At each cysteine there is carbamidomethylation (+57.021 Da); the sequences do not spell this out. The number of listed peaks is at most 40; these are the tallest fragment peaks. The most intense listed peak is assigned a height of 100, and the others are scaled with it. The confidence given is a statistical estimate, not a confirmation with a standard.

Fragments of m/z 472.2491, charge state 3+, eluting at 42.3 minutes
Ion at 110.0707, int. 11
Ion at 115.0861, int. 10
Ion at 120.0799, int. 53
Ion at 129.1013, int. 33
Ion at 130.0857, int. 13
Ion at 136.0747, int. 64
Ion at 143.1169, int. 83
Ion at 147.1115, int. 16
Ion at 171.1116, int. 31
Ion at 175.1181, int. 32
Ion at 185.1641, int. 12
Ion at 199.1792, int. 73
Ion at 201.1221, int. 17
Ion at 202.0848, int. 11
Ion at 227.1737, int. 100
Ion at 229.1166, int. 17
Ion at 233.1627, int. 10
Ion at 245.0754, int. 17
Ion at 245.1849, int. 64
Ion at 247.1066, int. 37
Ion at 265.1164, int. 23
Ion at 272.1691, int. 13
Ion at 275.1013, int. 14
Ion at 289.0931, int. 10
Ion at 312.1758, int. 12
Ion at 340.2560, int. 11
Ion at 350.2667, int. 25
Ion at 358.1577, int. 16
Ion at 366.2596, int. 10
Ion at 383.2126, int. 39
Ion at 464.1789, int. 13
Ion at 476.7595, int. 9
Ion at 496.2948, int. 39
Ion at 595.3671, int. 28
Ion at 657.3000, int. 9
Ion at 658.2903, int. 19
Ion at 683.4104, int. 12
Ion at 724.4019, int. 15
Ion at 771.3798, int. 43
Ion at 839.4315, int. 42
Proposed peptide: EYGLIDEVIAHR - firm
Mods: none | Calculated monoisotopic mass: 1413.7252 Da | Mass error: +0.2 ppm | Explained intensity: 31% | Bond coverage: 8 of 11 | Order not fixed by the main ion series: E1-L4
Matched peaks: 110.0707 (immonium H), 136.0747 (immonium Y), 175.1181 (y(1)), 265.1164 (a(2)), 275.1013 (b(2)-18), 312.1758 (y(2)), 358.1577 (internal-IDE), 383.2126 (y(3)), 476.7595 (y(8)^2), 496.2948 (y(4)), 595.3671 (y(5)), 724.4019 (y(6)), 839.4315 (y(7))

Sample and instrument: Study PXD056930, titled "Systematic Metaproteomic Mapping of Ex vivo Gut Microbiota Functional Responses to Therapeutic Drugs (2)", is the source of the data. Experimental condition: organism: human gut metagenome; material: feces (ex vivo cultured gut microbiota). Digestion: trypsin. Data were collected with HCD fragmentation on Orbitrap Exploris 480.